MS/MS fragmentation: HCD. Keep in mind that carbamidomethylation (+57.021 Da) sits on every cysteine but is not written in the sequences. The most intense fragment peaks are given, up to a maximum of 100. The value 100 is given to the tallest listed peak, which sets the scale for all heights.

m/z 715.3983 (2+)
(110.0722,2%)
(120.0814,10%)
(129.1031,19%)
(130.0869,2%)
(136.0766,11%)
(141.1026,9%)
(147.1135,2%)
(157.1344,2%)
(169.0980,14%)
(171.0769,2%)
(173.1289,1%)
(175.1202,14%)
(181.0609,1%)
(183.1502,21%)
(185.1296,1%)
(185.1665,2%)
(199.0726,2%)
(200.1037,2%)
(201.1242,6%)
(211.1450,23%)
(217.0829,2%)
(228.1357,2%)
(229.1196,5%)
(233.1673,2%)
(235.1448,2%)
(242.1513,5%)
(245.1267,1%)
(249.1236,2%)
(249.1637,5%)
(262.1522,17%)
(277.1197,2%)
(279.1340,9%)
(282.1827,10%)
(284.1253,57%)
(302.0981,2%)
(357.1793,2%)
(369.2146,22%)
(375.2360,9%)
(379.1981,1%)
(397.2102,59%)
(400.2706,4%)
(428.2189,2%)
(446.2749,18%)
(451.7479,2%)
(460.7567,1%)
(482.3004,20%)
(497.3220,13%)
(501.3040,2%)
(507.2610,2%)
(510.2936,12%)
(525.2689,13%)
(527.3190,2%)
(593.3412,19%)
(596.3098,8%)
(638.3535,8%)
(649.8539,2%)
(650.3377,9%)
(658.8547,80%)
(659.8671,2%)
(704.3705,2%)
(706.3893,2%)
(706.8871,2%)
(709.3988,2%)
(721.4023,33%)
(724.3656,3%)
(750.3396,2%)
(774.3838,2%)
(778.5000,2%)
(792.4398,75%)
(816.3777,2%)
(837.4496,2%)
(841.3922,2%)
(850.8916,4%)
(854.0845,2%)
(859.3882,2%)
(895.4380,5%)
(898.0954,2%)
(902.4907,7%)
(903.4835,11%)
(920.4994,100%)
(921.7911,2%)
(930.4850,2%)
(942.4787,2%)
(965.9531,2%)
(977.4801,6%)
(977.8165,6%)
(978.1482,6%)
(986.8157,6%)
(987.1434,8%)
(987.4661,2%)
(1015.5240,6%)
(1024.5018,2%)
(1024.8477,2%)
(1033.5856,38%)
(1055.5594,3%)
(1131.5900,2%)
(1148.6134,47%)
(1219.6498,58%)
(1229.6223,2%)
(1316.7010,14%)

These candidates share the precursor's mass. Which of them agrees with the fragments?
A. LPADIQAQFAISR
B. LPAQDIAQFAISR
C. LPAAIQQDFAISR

LPADIQAQFAISR, labeled A. Count the b and y ions that match: 21 for A, 18 for B and 13 for C.

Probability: 0.99
Marked peaks: 120.0814 immonium F | 141.1026 internal-PA-CO | 157.1344 internal-AI-CO | 169.0980 internal-PA | 173.1289 internal-IS-CO | 175.1202 y1 | 183.1502 a2 | 185.1296 internal-AI | 200.1037 internal-QA | 201.1242 internal-IS | 211.1450 b2 | 229.1196 internal-DI | 242.1513 internal-IQ | 245.1267 y2-NH3 | 262.1522 y2 | 282.1827 b3 | 284.1253 internal-PAD | 357.1793 internal-DIQ | 369.2146 a4 | 375.2360 y3 | 379.1981 b4-H2O | 397.2102 b4 | 428.2189 internal-ADIQ | 446.2749 y4 | 451.7479 y8-H2O²⁺ | 460.7567 y8²⁺ | 482.3004 a5 | 510.2936 b5 | 525.2689 internal-PADIQ | 593.3412 y5 | 596.3098 internal-PADIQA | 638.3535 b6 | 649.8539 y12-H2O²⁺ | 650.3377 y12-NH3²⁺ | 658.8547 y12²⁺ | 704.3705 y6-NH3 | 706.3893 p-H2O²⁺ | 706.8871 p-NH3²⁺ | 721.4023 y6 | 792.4398 y7 | 837.4496 b8 | 902.4907 y8-H2O | 920.4994 y8 | 1033.5856 y9 | 1055.5594 b10 | 1131.5900 y10-NH3 | 1148.6134 y10 | 1219.6498 y11 | 1316.7010 y12